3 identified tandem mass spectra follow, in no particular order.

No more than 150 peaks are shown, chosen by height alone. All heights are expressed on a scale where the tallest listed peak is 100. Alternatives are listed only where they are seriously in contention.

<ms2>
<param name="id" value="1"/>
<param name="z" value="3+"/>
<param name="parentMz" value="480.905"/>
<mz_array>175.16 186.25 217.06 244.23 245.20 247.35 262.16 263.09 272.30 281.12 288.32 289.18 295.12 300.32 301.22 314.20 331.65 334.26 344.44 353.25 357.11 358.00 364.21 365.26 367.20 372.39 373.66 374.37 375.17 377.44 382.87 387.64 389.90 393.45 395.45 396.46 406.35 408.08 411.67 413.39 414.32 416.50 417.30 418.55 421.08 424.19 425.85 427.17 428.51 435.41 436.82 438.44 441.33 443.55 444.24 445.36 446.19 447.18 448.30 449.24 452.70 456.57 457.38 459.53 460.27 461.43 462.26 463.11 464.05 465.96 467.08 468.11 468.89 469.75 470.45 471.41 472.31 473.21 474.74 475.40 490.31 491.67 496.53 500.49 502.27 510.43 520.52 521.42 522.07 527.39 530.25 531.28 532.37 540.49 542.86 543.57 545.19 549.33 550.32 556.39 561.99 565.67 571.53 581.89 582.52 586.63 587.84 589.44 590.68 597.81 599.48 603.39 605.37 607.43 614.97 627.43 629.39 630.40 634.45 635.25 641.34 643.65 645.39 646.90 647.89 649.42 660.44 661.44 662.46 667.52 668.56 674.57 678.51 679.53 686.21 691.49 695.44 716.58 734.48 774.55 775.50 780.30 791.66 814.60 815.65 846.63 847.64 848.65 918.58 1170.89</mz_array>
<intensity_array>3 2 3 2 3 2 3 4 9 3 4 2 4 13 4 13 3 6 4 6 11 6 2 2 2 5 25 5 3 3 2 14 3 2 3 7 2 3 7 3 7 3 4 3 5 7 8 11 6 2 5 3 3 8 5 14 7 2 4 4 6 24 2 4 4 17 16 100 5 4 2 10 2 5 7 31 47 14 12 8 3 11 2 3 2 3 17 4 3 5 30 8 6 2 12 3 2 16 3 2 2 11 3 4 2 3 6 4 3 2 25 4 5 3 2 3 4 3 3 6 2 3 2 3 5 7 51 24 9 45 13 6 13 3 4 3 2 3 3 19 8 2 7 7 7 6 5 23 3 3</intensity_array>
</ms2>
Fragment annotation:
244.23 → y2 +PK
520.52 → y4 +YL
667.52 → y5 +F
814.60 → y6 +F
456.57 → y7(2+) +P
530.25 → b5
627.43 → b6 +P
314.20 → b6(2+)
774.55 → b7 +F
387.64 → b7(2+)
461.43 → b8(2+) +F
542.86 → b9(2+) +Y
599.48 → b10(2+) +L
445.36 → a4
475.40 → precursor-H2O(3+)
521.42 → y4 13C
531.28 → b5 13C
668.56 → y5 13C
775.50 → b7 13C
First choice: HDGYGPFFYLPK (98%)
Elemental formula: C72H93N15O17; Calculated mass: 1439.6874 Da

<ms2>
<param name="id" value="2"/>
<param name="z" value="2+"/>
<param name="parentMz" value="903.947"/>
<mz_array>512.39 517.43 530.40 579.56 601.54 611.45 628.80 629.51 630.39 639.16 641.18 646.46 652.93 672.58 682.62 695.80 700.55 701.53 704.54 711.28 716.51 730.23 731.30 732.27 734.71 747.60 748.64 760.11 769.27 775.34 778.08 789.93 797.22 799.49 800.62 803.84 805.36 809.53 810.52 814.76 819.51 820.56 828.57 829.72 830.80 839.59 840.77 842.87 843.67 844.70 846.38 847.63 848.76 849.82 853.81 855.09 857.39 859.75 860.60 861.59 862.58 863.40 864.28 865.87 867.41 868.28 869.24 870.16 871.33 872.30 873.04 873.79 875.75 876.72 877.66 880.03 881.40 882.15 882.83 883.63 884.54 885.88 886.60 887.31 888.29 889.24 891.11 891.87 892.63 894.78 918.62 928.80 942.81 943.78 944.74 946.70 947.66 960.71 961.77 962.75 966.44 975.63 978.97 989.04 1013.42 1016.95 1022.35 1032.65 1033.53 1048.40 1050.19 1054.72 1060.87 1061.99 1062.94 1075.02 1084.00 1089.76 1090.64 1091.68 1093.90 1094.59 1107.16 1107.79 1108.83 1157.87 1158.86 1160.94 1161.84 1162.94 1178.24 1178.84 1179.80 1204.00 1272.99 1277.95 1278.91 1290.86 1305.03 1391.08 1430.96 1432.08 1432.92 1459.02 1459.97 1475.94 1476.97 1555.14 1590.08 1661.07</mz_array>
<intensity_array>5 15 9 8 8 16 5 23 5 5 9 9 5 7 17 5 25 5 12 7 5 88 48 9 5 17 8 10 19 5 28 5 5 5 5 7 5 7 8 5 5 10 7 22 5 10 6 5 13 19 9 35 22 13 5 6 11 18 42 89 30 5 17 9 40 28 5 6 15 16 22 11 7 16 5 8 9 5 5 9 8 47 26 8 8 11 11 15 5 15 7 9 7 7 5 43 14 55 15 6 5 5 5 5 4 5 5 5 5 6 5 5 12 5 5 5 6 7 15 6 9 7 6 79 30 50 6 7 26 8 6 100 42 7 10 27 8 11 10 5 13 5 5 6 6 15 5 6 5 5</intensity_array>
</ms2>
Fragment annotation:
517.43 → y6
646.46 → y7 +E
747.60 → y8 +T
861.59 → y9 +N
960.71 → y10 +V
1107.79 → y11 +F
1178.84 → y12 +A
1277.95 → y13 +V
530.40 → b5
629.51 → b6 +V
700.55 → b7 +A
847.63 → b8 +F
946.70 → b9 +V
1060.87 → b10 +N
1161.84 → b11 +T
1290.86 → b12 +E
1475.94 → b15 +GGA
1590.08 → b16 +N
1661.07 → b17 +A
1089.76 → y11-H2O
512.39 → b5-H2O
611.45 → b6-H2O
682.62 → b7-H2O
601.54 → a6
672.58 → a7
630.39 → b6 13C
701.53 → b7 13C
748.64 → y8 13C
848.76 → b8 13C
862.58 → y9 13C
947.66 → b9 13C
961.77 → y10 13C
1061.99 → b10 13C
1108.83 → y11 13C
1162.94 → b11 13C
1179.80 → y12 13C
1278.91 → y13 13C
1476.97 → b15 13C
First choice: TAEDLVAFVNTEGGANAK (99%)
Elemental formula: C77H123N21O29; Calculated mass: 1805.8796 Da

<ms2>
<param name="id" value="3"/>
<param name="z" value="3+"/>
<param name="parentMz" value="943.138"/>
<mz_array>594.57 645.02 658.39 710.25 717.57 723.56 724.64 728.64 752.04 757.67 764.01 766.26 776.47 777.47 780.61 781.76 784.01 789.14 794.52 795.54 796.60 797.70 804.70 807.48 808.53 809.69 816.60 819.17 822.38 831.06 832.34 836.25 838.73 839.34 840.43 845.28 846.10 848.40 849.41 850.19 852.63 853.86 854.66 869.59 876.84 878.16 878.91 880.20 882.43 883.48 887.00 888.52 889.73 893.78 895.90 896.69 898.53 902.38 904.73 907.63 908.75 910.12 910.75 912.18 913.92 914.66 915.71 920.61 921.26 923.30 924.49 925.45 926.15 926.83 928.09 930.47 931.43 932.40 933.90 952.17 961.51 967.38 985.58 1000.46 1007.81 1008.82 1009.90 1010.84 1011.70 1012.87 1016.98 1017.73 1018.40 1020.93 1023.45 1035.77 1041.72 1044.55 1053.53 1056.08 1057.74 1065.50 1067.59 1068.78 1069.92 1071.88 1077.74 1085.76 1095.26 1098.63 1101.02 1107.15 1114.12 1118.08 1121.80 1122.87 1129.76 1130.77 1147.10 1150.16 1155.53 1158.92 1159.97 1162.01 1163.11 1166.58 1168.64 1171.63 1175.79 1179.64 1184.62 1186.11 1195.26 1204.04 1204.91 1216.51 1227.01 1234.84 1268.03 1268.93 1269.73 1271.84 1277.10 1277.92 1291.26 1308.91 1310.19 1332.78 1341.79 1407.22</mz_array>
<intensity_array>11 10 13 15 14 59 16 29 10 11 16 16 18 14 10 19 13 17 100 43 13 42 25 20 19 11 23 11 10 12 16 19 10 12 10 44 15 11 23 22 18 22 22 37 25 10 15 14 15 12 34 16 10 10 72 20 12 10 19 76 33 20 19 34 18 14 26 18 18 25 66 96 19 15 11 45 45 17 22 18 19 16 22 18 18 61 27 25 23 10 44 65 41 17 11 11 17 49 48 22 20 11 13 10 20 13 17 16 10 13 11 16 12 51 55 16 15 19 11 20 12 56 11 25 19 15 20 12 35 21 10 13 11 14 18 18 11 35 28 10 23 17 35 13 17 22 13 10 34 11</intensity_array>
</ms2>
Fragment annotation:
723.56 → y6
794.52 → y7 +A
907.63 → y8 +L
1121.80 → y10 +TI
1234.84 → y11 +L
1291.26 → y23(2+)
1332.78 → b12
797.70 → b14(2+) +NF
904.73 → b16(2+) +LT
1017.73 → b18(2+) +IL
1053.53 → b19(2+) +A
724.64 → y6 13C
795.54 → y7 13C
908.75 → y8 13C
1122.87 → y10 13C
First choice: VFGDSNLHTITM(ox)NFLTILAEDGQFK (90%)
Elemental formula: C127H195N31O40S; Calculated mass: 2826.3898 Da

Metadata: The sample material stems from Selaginella moellendorffii. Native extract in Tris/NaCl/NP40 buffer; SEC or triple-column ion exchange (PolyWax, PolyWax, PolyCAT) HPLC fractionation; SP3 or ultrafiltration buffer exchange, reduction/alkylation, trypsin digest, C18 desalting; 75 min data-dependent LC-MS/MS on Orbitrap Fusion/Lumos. Protease: trypsin. Instrument for these spectra: Orbitrap Fusion Lumos. MS2 resolution: low (0.5 m/z tolerance).